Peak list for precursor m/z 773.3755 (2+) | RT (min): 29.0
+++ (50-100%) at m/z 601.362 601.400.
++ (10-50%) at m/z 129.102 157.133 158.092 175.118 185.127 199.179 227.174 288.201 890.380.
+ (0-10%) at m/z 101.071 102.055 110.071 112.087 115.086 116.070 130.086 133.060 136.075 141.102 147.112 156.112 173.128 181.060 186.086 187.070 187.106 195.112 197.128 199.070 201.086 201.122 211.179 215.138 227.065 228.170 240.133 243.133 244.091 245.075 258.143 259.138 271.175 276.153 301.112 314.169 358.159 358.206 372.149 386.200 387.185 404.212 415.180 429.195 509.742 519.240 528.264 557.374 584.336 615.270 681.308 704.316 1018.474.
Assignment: AIEDVKGENADQEK
Est. probability: 99%
Mods: none
Theoretical neutral mass: 1544.7318 Da
Mass error: +3.0 ppm
Intensity explained: 32%
Bonds covered: 10 of 13
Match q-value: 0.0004
Residues whose order the peaks leave open: A1-I2, G7-E8, N9-A10
Marked peaks: y1 = 147.112, y2 = 276.153, y3 = 404.212, y4 = 519.240, y6 = 704.316, y8 = 890.380, y9 = 1018.474, y9^2 = 509.742, y12^2 = 681.308, b2 = 185.127, b3 = 314.169, b4 = 429.195, b5 = 528.264, y1-H2O = 129.102, y1-NH3 = 130.086, y2-H2O = 258.143, y3-H2O = 386.200, y3-NH3 = 387.185, a2 = 157.133, internal-GEN = 301.112, internal-IED = 358.159, internal-GENA = 372.149, Q immonium = 101.071, E immonium = 102.055

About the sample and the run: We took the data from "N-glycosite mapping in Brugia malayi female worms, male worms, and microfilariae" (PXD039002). Source organism: Brugia malayi. Recorded for this sample: material: microfilariae; time: microfilariae; treatment: PNGase F deglycosylation in 18O water; extract: total tryptic peptides (no enrichment). Digest: trypsin. The instrument was Q Exactive, and the fragmentation method was HCD.